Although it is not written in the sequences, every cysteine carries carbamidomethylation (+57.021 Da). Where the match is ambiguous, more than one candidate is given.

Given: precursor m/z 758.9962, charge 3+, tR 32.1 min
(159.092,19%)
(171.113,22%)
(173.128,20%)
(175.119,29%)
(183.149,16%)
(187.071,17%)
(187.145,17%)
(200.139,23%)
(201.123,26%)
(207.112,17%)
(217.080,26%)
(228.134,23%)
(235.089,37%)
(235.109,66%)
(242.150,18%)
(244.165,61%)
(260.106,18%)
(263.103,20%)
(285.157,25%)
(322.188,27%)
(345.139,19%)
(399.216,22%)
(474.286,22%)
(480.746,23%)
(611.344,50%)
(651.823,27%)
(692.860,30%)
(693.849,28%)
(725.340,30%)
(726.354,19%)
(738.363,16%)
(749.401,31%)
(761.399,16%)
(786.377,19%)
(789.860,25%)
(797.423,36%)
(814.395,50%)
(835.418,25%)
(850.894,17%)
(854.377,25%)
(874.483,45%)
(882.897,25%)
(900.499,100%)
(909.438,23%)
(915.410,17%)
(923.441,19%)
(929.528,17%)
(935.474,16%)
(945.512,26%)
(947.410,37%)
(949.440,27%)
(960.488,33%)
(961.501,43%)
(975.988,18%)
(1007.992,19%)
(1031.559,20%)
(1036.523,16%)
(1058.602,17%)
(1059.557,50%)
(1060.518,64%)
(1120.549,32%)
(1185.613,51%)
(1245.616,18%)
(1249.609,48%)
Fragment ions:
  235.089 y2 +SE
  474.286 b4
  611.344 b5 +H
  797.423 b6 +W
  399.216 b6²⁺
  960.488 b7 +Y
  480.746 b7²⁺
  1059.557 b8 +V
  1245.616 b10 +GE
  651.823 b11²⁺ +G
  725.340 b12²⁺ +M(+15.99)
  789.860 b13²⁺ +E
  854.377 b14²⁺ +E
  882.897 b15²⁺ +G
  947.410 b16²⁺ +E
  217.080 y2-H2O
  1031.559 a8
  159.092 W immonium
Sequence: RAFVHWYVGEGM(+15.99)EEGEFSE
Assignment confidence: 0.99
PTMs: oxidation on M12
Explained intensity: 29%
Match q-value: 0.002
Neutral mass: 2273.967 Da
Specificity: one end was not made by the enzyme

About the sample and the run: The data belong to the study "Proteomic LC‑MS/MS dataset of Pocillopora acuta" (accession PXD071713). The sample was prepared from Pocillopora acuta. Sample conditions: material: whole larvae (pool of 10); time: stage 4 settler. Enzyme: trypsin. The spectra come from Q Exactive HF, and fragmentation was by HCD.